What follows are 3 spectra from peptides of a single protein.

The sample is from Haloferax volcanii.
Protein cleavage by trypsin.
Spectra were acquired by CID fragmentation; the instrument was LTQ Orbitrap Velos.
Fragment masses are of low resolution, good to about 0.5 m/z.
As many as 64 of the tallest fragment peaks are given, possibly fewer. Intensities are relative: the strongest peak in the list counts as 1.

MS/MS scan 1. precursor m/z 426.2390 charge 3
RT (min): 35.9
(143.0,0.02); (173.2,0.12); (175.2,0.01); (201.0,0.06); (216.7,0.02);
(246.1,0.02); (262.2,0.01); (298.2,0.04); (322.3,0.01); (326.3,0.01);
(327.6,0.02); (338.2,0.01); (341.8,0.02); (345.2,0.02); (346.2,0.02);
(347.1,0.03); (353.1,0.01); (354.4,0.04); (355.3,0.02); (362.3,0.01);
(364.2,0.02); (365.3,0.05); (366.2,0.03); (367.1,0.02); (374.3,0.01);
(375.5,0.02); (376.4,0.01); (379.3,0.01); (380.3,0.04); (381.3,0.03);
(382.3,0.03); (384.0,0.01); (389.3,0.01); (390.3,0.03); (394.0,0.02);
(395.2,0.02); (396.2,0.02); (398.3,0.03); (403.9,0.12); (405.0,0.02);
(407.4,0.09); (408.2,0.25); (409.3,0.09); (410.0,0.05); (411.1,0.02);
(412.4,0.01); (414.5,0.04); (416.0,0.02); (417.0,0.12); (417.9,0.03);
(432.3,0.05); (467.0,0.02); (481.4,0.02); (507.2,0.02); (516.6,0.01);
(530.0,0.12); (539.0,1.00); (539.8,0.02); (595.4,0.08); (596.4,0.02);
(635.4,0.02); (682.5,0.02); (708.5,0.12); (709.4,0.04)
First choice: SIDRPLYSVAR
Conf.: 99%
What each peak is:
(143.0,0.02) ?; (173.2,0.12) a2 or y3 2+; (175.2,0.01) ?; (201.0,0.06) b2; (216.7,0.02) ?;
(246.1,0.02) ?; (262.2,0.01) ?; (298.2,0.04) ?; (322.3,0.01) ?; (326.3,0.01) ?;
(327.6,0.02) ?; (338.2,0.01) ?; (341.8,0.02) b6 2+; (345.2,0.02) y3; (346.2,0.02) ?;
(347.1,0.03) ?; (353.1,0.01) ?; (354.4,0.04) ?; (355.3,0.02) ?; (362.3,0.01) ?;
(364.2,0.02) ?; (365.3,0.05) ?; (366.2,0.03) ?; (367.1,0.02) ?; (374.3,0.01) ?;
(375.5,0.02) ?; (376.4,0.01) ?; (379.3,0.01) ?; (380.3,0.04) ?; (381.3,0.03) ?;
(382.3,0.03) ?; (384.0,0.01) ?; (389.3,0.01) ?; (390.3,0.03) ?; (394.0,0.02) ?;
(395.2,0.02) ?; (396.2,0.02) ?; (398.3,0.03) ?; (403.9,0.12) ?; (405.0,0.02) ?;
(407.4,0.09) ?; (408.2,0.25) ?; (409.3,0.09) ?; (410.0,0.05) ?; (411.1,0.02) ?;
(412.4,0.01) ?; (414.5,0.04) ?; (416.0,0.02) ?; (417.0,0.12) ?; (417.9,0.03) ?;
(432.3,0.05) y4; (467.0,0.02) b8 2+; (481.4,0.02) y8 2+; (507.2,0.02) ?; (516.6,0.01) ?;
(530.0,0.12) y9-H2O 2+; (539.0,1.00) y9 2+; (539.8,0.02) ?; (595.4,0.08) ?; (596.4,0.02) ?;
(635.4,0.02) ?; (682.5,0.02) b6; (708.5,0.12) y6; (709.4,0.04) y6 isotope

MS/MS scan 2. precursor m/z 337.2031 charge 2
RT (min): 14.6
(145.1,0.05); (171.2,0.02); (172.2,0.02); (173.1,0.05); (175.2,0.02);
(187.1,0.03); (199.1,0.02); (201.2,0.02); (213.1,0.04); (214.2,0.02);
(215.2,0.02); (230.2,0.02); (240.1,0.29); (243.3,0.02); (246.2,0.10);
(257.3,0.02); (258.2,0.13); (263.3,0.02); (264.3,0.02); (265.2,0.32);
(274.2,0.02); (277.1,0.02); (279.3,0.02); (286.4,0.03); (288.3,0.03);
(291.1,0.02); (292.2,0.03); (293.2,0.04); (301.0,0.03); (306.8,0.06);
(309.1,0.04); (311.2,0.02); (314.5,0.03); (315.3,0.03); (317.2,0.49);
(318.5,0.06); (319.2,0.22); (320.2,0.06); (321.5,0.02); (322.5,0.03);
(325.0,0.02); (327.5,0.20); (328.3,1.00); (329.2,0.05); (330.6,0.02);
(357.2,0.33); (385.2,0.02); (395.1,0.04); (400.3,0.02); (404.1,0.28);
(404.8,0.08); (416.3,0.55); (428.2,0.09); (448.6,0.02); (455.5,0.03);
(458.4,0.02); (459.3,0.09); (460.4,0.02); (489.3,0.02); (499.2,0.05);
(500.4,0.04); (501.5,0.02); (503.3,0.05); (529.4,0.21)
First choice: GSLVAAR
Conf.: 99%
What each peak is:
(145.1,0.05) b2; (171.2,0.02) ?; (172.2,0.02) ?; (173.1,0.05) ?; (175.2,0.02) y1;
(187.1,0.03) ?; (199.1,0.02) ?; (201.2,0.02) ?; (213.1,0.04) ?; (214.2,0.02) ?;
(215.2,0.02) ?; (230.2,0.02) ?; (240.1,0.29) b3-H2O; (243.3,0.02) ?; (246.2,0.10) y2;
(257.3,0.02) ?; (258.2,0.13) b3; (263.3,0.02) ?; (264.3,0.02) ?; (265.2,0.32) y5 2+;
(274.2,0.02) ?; (277.1,0.02) ?; (279.3,0.02) ?; (286.4,0.03) ?; (288.3,0.03) ?;
(291.1,0.02) ?; (292.2,0.03) ?; (293.2,0.04) ?; (301.0,0.03) ?; (306.8,0.06) ?;
(309.1,0.04) ?; (311.2,0.02) ?; (314.5,0.03) ?; (315.3,0.03) ?; (317.2,0.49) y3;
(318.5,0.06) ?; (319.2,0.22) ?; (320.2,0.06) ?; (321.5,0.02) ?; (322.5,0.03) ?;
(325.0,0.02) ?; (327.5,0.20) ?; (328.3,1.00) precursor-H2O 2+; (329.2,0.05) ?; (330.6,0.02) ?;
(357.2,0.33) b4; (385.2,0.02) ?; (395.1,0.04) ?; (400.3,0.02) ?; (404.1,0.28) ?;
(404.8,0.08) ?; (416.3,0.55) y4; (428.2,0.09) b5; (448.6,0.02) ?; (455.5,0.03) ?;
(458.4,0.02) ?; (459.3,0.09) ?; (460.4,0.02) ?; (489.3,0.02) ?; (499.2,0.05) b6;
(500.4,0.04) ?; (501.5,0.02) ?; (503.3,0.05) ?; (529.4,0.21) y5

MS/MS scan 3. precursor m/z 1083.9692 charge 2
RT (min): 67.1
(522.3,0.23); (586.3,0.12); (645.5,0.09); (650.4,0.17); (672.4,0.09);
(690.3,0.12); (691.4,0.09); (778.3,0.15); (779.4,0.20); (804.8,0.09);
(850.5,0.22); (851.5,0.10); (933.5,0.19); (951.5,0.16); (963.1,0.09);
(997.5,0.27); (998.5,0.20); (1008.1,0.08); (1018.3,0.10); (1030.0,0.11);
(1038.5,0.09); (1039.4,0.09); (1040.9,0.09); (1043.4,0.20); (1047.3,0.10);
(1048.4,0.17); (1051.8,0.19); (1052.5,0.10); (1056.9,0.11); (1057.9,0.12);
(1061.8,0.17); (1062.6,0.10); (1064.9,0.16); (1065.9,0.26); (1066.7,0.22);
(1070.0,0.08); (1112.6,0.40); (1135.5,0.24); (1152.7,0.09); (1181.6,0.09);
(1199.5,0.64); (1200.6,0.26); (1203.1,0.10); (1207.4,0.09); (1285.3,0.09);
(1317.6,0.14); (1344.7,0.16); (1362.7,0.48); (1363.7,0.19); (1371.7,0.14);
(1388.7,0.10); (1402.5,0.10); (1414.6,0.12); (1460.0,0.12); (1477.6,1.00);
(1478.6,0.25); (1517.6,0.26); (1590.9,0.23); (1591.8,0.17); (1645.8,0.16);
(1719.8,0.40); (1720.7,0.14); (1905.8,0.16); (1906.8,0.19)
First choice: NSFVEIDYSDM(ox)AEQM(ox)LSR
Conf.: 99%
What each peak is:
(522.3,0.23) y4; (586.3,0.12) ?; (645.5,0.09) ?; (650.4,0.17) y5; (672.4,0.09) b6-H2O;
(690.3,0.12) b6; (691.4,0.09) ?; (778.3,0.15) ?; (779.4,0.20) y6; (804.8,0.09) ?;
(850.5,0.22) y7; (851.5,0.10) y7 isotope; (933.5,0.19) ?; (951.5,0.16) b8-NH3; (963.1,0.09) ?;
(997.5,0.27) y8; (998.5,0.20) y8 isotope; (1008.1,0.08) ?; (1018.3,0.10) ?; (1030.0,0.11) ?;
(1038.5,0.09) b9-NH3; (1039.4,0.09) ?; (1040.9,0.09) ?; (1043.4,0.20) ?; (1047.3,0.10) ?;
(1048.4,0.17) ?; (1051.8,0.19) ?; (1052.5,0.10) ?; (1056.9,0.11) ?; (1057.9,0.12) ?;
(1061.8,0.17) ?; (1062.6,0.10) ?; (1064.9,0.16) ?; (1065.9,0.26) ?; (1066.7,0.22) ?;
(1070.0,0.08) ?; (1112.6,0.40) y9; (1135.5,0.24) ?; (1152.7,0.09) ?; (1181.6,0.09) y10-H2O;
(1199.5,0.64) y10; (1200.6,0.26) y10 isotope; (1203.1,0.10) ?; (1207.4,0.09) ?; (1285.3,0.09) ?;
(1317.6,0.14) b11; (1344.7,0.16) ?; (1362.7,0.48) y11; (1363.7,0.19) y11 isotope; (1371.7,0.14) ?;
(1388.7,0.10) b12; (1402.5,0.10) ?; (1414.6,0.12) ?; (1460.0,0.12) ?; (1477.6,1.00) y12;
(1478.6,0.25) y12 isotope; (1517.6,0.26) b13; (1590.9,0.23) y13; (1591.8,0.17) y13 isotope; (1645.8,0.16) b14;
(1719.8,0.40) y14; (1720.7,0.14) y14 isotope; (1905.8,0.16) b16; (1906.8,0.19) b16 isotope

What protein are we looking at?
Volactin (volA, D4GU28).

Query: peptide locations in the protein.
NSFVEIDYSDMAEQMLSR (29-46), SIDRPLYSVAR (305-315), GSLVAAR (316-322).

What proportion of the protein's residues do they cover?
The covered part amounts to 36 of 345 residues (10%).